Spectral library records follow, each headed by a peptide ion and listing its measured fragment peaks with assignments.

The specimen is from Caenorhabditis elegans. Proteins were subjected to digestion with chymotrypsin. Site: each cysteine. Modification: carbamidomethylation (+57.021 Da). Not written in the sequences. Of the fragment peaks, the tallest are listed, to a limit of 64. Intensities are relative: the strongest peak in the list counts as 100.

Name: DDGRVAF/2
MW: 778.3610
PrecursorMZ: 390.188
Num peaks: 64
86.0964 6
88.0395 24 a1
112.0868 5 imm R-NH3
115.0867 4
120.0809 100 imm F
129.1027 13
143.0453 7
149.0598 4
159.0766 5
166.0865 97 y1
167.0454 6
171.1130 7 VA internal
185.0559 74
197.1036 31
201.1236 6
203.0665 24 a2
231.0615 11 b2
236.1379 4
237.1237 14 y2
240.1344 4
268.1772 5
285.2037 16
294.1201 3
296.1721 14
312.1306 11
312.2151 4
313.1987 10 GRV internal
329.1572 20 DGR internal
330.2255 6
356.2410 20
367.1368 4
367.2096 4
384.1614 4
384.2363 16 GRVA internal
400.2310 8
402.2468 22
408.1631 3
409.1473 12
416.1895 6 a4
426.1738 21 b4-H2O
427.2532 22
428.2259 9 DGRV internal
438.2108 5
444.1844 78 b4
466.2056 5
471.2682 11
480.2215 7
483.2313 5
492.2935 6 y4
497.2478 8
499.2636 13
508.2164 4
509.2475 3
515.2581 30 a5
525.2429 7 b5-H2O
537.2430 6
542.2693 5
543.2537 16 b5
549.3154 98 y5
554.2686 4
568.2852 7
586.2950 19 a6
614.2903 9 b6
664.3421 21 y6
ID confidence: 99%

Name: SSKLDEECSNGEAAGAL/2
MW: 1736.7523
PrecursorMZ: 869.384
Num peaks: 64
155.0816 10
169.0973 18
187.0713 12
200.1034 33 AAG internal
203.1392 34 y2
211.1448 8
216.1349 11
217.1186 33
230.1141 45
240.1345 74
242.1506 8 y3-H2O
258.1091 15 GEA internal
260.1605 13 y3
266.1496 10
271.1404 20 AAGA internal
283.1768 18
288.1568 8
301.1140 10 NGE internal
301.1504 12
303.1667 9 b3
311.1722 100
340.1870 19
343.1979 22
353.2190 12
369.2150 10
370.1362 8
398.2390 11 b4-H2O
412.2202 14
414.2359 12
416.2516 14 b4
424.2566 21
440.2514 11
468.2830 11
469.2416 13
490.2887 10
505.2413 9
522.2686 28
527.2842 45
531.2793 17 b5
540.2792 37
564.3162 17
582.3279 23
604.2511 16 b11++
615.2996 12
618.3268 9
625.3679 23
635.3535 25
637.3767 12
653.3641 45
660.2599 10 b12-NH3++
660.3226 23 b6
701.4298 27
717.6127 10
738.4233 12
789.3663 28 b7
841.4953 9
917.4220 9
949.3908 12 b8
1036.4224 12 b9
1150.4669 18 b10
1207.4937 13 b11
1319.5087 13 b12-NH3
1336.5317 14 b12
1407.5524 10 b13
ID confidence: 99%

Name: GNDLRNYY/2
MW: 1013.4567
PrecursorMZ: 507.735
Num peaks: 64
127.0506 22
129.1026 12
136.0759 100 imm Y
144.0771 4 a2
155.0454 18 b2-NH3
165.0550 35
172.0721 25 b2
182.0815 46 y1
187.1445 5
201.1239 4
215.1395 7
230.1504 6
250.1191 9 NY-CO internal
253.1664 5
270.0727 12 b3-NH3
270.1932 4 LR internal
278.1143 4 NY internal
279.1709 6
287.0994 16 b3
288.1785 4
290.1140 4
299.2085 4
343.2349 5
345.1453 7 y2
355.1623 12
367.2097 3
384.2365 10 LRN internal
385.6839 6
401.2628 6
406.2209 5
473.2044 4
482.2374 4
499.2640 6 NDLR internal
516.2901 7
519.3050 15
539.2589 13 b5-NH3
547.3004 6 LRNY internal
556.2851 15 b5
565.3108 4
596.2803 4
598.2634 10 y4-NH3
608.2809 6
615.2902 35 y4
618.2645 5
625.3065 9
634.3317 7
635.2912 7
642.3336 11 a6
653.3020 28 b6-NH3
657.3005 4
670.3280 28 b6
673.2961 6
680.3389 4
714.3238 4
728.3740 41 y5
731.3488 4
753.3335 6
771.3450 20
788.3707 34
805.3973 39 a7
816.3662 8 b7-NH3
826.3762 4 y6-NH3
833.3923 10 b7
843.4015 42 y6
ID confidence: 99%

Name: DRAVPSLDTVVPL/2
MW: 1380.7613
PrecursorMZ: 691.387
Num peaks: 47
183.1492 1
197.1286 1 VP internal
199.0714 2 DT-H2O internal
217.0821 1 DT internal
229.1546 100 y2
233.1649 1
261.1602 1
312.1556 1
326.1462 1 b3-NH3
328.2233 4 y3
343.1729 1 b3
413.2034 6 PSLD internal
414.2462 2 a4
442.2413 15 b4
447.2248 1
496.2411 5
514.2517 1 PSLDT internal
595.3094 1
608.3158 3 b6-H2O
613.3196 2 PSLDTV internal
626.3270 7 b6
695.2839 1
711.4157 1 a7
721.4003 3 b7-H2O
739.4108 10 b7
836.4269 1 b8-H2O
854.4374 32 b8
909.4814 2
911.4602 4
927.4907 2 a9
937.4744 29 b9-H2O
938.3688 1
939.5264 1
955.4844 32 b9
982.5321 2
1008.5486 2
1010.5193 2
1010.6046 3
1026.5587 23 a10
1036.5428 2 b10-H2O
1038.5844 2
1053.5679 4
1054.5542 31 b10
1081.6025 1
1107.6169 1
1125.6256 70 a11
1153.6216 40 b11
ID confidence: 99%

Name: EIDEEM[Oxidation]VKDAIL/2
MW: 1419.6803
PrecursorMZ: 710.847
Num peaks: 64
129.0658 10
129.1022 57
132.1019 21 y1
136.0757 13
159.1128 9
166.0864 8
173.1285 8
187.0713 13
197.1285 50
197.1647 12
200.1391 11
205.0974 11
212.1032 9
215.1391 100 a2
225.1233 17 b2-H2O
240.1345 12
243.1340 15 b2
244.0936 9
245.0768 29
245.1863 11 y2
261.0905 12
277.1182 11
279.1342 11
286.1403 14
315.1664 12 KDA internal
323.1712 9
340.1503 22 b3-H2O
343.1974 8 VKD internal
374.1192 15 DEE internal
388.1183 10 EEM[Oxidation]-H2O internal
406.1293 9 EEM[Oxidation] internal
428.2513 13 KDAI internal
490.2326 11 M[Oxidation]VKD internal
497.2711 8
503.1469 9
521.1552 22 DEEM[Oxidation] internal
548.2804 13
559.3451 20 y5
561.2707 11
598.2352 17 b5-H2O
611.3022 10
619.2743 11
674.3560 9
701.8484 8 precursor-H2O++
745.2704 17 b6-H2O
791.3691 51
805.4548 9 y7
862.3470 9 b7
863.3451 21
870.3845 15
904.4492 13
922.4498 18
934.3837 26
1023.4642 10
1051.5199 24
1087.4618 51 b9-H2O
1105.4703 11 b9
1112.5096 22 b10-CH4SO
1158.4988 19 b10-H2O
1164.5869 10
1176.5115 27 b10
1178.5629 10 y10
1180.5656 39
1293.6481 20
ID confidence: 99%